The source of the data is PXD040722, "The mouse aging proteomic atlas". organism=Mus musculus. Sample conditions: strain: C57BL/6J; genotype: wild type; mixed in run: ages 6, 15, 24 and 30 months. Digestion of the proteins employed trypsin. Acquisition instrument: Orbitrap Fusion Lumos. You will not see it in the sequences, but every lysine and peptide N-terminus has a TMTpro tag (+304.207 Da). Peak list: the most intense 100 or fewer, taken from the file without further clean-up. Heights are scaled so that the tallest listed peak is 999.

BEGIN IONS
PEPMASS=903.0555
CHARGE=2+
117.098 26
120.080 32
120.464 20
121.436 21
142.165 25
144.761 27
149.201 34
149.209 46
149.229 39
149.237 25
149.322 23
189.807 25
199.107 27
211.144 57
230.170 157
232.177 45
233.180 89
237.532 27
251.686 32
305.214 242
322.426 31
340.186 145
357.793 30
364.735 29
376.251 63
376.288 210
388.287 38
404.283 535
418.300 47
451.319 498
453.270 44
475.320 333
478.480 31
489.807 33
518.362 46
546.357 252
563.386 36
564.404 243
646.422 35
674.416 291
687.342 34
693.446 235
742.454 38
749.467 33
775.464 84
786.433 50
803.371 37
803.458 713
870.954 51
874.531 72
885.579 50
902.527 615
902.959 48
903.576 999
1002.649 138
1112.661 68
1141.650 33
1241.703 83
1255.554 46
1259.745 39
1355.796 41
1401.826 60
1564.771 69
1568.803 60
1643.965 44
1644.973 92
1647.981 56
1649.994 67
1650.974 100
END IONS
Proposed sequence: VAAQEVPIEIK [99%]
Explained intensity: 55%
Cleavages seen: 8 of 10
Protein: Acyl-coenzyme A thioesterase 8 (Acot8, P58137)
Location: 179-189
Species: Mus musculus
Explained peaks: 211.14: internal-PI, 305.21: cleaved tag, 340.19: internal-PIE, 376.29: a1, 404.28: b1, 451.32: y1, 453.27: internal-PIEI, 475.32: b2, 518.36: a3, 546.36: b3, 564.40: y2, 646.42: a4, 674.42: b4, 693.45: y3, 775.46: a5, 786.43: b5-NH3, 803.46: b5, 885.58: y5-H2O, 1002.65: y6, 1112.66: b8, 1241.70: b9, 1259.75: y8, 1401.83: y10